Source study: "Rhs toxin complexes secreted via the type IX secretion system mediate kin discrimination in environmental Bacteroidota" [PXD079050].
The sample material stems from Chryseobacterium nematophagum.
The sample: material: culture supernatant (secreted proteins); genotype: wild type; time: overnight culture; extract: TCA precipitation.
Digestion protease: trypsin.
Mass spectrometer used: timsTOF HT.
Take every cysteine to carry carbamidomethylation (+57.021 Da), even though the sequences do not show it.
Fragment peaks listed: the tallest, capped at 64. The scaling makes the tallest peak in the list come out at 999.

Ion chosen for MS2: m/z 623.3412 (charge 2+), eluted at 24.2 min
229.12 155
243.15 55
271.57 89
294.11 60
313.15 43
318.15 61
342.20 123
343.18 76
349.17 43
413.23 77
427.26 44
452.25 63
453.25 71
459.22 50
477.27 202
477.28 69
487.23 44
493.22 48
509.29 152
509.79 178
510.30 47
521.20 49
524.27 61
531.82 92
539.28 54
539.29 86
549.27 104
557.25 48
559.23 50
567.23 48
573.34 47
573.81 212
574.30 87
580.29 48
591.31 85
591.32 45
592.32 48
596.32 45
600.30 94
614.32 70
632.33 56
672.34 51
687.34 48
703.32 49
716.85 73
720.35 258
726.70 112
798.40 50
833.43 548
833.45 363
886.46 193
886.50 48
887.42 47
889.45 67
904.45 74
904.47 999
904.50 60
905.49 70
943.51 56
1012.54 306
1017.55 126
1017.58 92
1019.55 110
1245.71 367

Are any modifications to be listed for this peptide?
Yes. On the peptide: deamidation on N9.

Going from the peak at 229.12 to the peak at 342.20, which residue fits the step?
For a gap of 113.08, the match is leucine or isoleucine (L/I), with residue mass 113.08.

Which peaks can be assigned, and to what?
229.12: b2+
342.20: b3+
349.17: y3+
427.26: internal-EIAL
477.27: y4+
509.29: y9++
509.79: y9++ iso1
573.81: y10++
591.31: y5+
614.32: precursor-H2O++
703.32: y6-NH3+
720.35: y6+
833.43: y7+
886.46: y8-H2O+
904.47: y8+
1012.54: b9+
1017.55: y9+

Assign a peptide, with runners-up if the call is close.
VEIALENKN[Deamidated]SK
Confidence in the match: high
Other contenders: none

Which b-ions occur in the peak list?
b2, b3 and b9.